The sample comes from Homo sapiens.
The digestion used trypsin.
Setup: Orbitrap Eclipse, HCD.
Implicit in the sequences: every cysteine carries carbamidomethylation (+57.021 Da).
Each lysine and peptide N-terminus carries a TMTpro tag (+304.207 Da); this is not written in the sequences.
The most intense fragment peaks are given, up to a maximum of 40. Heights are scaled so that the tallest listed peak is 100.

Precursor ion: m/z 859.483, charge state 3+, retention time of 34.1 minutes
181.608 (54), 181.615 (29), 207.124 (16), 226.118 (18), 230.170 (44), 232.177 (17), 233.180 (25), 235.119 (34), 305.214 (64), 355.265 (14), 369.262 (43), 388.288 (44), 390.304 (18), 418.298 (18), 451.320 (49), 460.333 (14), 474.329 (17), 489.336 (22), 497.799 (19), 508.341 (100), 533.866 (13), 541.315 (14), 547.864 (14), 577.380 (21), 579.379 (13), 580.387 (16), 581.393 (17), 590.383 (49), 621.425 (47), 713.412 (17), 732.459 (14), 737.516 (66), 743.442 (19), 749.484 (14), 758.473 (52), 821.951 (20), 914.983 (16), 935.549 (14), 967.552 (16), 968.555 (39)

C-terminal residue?
K = lysine.

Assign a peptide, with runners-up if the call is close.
{"KPLFCGNSEADQLGK": 0.99}

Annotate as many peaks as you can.
- y1 +K, 451.320
- y2 +G, 508.341
- y3 +L, 621.425
- y4 +Q, 749.484
- y6 +AD, 935.549
- b1 +K, 737.516
- b1(2+), 369.262
- b3(2+) +PL, 474.329
- b4(2+) +F, 547.864
- b7(2+) +CGN, 713.412
- y4-17, 732.459
- intact tag, 305.214